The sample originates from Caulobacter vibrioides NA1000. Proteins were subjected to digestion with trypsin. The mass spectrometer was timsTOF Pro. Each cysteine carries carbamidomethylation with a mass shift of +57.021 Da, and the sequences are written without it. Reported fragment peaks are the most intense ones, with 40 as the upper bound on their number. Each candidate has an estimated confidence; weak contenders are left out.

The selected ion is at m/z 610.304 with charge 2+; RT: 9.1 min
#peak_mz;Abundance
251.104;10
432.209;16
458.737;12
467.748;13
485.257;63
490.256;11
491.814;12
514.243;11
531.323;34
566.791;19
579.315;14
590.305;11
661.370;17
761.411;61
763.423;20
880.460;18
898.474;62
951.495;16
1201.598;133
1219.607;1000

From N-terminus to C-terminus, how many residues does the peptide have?
10 residues in total.

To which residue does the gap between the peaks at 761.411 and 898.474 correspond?
A residue mass of 137.059, that of histidine (H), matches the observed gap of 137.063.

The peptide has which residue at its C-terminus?
R (arginine).

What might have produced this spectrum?
SYAHTEIKDR (prob. 0.99)

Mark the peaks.
251.104,b2
485.257,y8++
514.243,b9-H2O++
531.323,y4
566.791,y9++
761.411,y6
880.460,y7-H2O
898.474,y7
951.495,y8-H2O
1219.607,parent